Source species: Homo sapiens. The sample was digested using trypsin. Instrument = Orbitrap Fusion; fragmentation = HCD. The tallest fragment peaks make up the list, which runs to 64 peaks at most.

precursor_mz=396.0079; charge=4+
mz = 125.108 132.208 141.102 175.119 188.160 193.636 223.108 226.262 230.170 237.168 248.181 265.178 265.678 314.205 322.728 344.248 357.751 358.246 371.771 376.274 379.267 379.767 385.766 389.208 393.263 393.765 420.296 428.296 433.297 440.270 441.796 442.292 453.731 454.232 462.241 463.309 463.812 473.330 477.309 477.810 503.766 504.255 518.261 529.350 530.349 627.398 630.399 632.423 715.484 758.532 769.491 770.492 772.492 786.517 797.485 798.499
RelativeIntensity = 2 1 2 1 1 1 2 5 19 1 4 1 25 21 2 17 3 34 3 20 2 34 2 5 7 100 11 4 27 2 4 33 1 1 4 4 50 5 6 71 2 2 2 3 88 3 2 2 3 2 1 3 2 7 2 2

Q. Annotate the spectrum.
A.
* 230.170 = cleaved tag
* 265.678 = y_3^2+
* 314.205 = y_4^2+
* 322.728 = b_2^2+
* 358.246 = b_3^2+
* 376.274 = y_1
* 393.765 = b_4^2+
* 433.297 = y_2
* 442.292 = b_5^2+
* 477.810 = b_6^2+
* 530.349 = y_3
* 627.398 = y_4
* 715.484 = b_3
* 758.532 = a_4
* 769.491 = b_4-17
* 786.517 = b_4

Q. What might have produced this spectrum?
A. [+229.1629]-K[+229.1629]GAAPAPPGK[+229.1629]
ID confidence: 99%

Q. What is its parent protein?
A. Treacle protein (TCOF1, Q13428), residues 384 to 393.

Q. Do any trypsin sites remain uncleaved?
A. 1, on the C-terminal side of K1.

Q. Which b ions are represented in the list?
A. b2, b3, b4, b5 and b6.

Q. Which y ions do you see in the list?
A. y1, y2, y3 and y4.